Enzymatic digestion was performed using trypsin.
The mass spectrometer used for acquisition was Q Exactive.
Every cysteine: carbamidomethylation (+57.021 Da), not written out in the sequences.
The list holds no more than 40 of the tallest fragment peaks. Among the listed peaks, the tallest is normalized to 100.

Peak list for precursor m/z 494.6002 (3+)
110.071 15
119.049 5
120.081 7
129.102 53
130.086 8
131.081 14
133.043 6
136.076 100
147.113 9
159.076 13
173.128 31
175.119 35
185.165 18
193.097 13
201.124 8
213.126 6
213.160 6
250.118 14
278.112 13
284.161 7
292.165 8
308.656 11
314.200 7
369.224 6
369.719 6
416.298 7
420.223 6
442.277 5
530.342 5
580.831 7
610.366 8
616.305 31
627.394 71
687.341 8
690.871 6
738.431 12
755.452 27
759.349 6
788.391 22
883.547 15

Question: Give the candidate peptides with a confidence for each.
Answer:
* TGYNYKQPNLKR (firm)

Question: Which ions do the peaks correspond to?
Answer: 136.076 = Imm-Y; 627.394 = y(5); 175.119 = y(1); 755.452 = y(6); 883.547 = y(7); 250.118 = internal YN-CO; 131.081 = a(2); 159.076 = b(2); 278.112 = internal YN; 738.431 = y(6)-NH3; 610.366 = y(5)-NH3; 292.165 = internal YK; 580.831 = y(9)++; 416.298 = y(3); 314.200 = y(5)++; 690.871 = y(11)++; 420.223 = internal YKQ; 369.719 = y(6)-NH3++; 530.342 = y(4); 442.277 = y(7)++

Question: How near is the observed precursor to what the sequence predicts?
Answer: We calculate m/z 494.6002, so the error is +0.1 ppm.

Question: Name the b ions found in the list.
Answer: b2.

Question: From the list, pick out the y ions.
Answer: y1, y3, y4, y5, y6, y7, y9 and y11.